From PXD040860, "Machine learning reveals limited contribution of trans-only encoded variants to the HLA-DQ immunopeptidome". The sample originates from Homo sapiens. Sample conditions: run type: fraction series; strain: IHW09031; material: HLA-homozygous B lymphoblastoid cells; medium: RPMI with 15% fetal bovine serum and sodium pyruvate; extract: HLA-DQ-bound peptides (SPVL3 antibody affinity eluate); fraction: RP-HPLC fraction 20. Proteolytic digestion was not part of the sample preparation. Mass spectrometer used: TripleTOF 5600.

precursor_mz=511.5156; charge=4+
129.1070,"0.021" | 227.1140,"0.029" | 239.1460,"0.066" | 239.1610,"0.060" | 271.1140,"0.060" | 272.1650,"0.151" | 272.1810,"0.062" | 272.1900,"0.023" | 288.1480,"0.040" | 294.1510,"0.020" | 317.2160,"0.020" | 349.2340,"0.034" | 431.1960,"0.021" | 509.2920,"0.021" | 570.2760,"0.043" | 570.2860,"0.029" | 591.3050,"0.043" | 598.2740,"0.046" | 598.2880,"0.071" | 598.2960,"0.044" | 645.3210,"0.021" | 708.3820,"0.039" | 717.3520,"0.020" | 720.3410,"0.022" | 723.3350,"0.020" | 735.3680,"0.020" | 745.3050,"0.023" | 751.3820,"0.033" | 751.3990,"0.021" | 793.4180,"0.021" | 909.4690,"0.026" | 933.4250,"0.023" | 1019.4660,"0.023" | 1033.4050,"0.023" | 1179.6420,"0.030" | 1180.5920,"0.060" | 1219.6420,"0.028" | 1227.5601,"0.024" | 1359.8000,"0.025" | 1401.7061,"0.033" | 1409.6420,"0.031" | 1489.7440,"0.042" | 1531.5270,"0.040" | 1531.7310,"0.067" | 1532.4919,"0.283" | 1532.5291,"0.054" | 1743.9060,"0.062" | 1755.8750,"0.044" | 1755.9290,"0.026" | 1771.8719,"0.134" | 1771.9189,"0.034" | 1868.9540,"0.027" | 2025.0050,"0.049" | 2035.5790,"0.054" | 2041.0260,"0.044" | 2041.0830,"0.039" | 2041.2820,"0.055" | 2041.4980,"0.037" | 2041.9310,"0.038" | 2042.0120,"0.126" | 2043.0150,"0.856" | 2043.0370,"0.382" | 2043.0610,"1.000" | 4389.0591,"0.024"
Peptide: MRYFFTSVSRPGRGEPR, probability 90%
Modified residues: none; Formula: C90H139N29O24S; Calculated monoisotopic mass: 2042.0268 Da; Error: +3.2 ppm; Bond coverage: 6 of 16; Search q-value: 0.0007; Protein: HLA class I histocompatibility antigen, A alpha chain (HLA-A, P04439); Species: Homo sapiens; Observed mass: 2042.033 Da; Order taken from the database: M1-R2, Y3-F4, F5-S7, V8-R13, G14-E15
Matched peaks:
2043.0370 prec
272.1650 y2
1771.8719 b15
1180.5920 y11-NH3
271.1140 b2-NH3
598.2740 b4
1755.8750 y15
591.3050 b15^3
288.1480 b2
751.3820 y7-NH3
1179.6420 y11-H2O
570.2860 a4
1868.9540 b16
933.4250 b7
793.4180 b13^2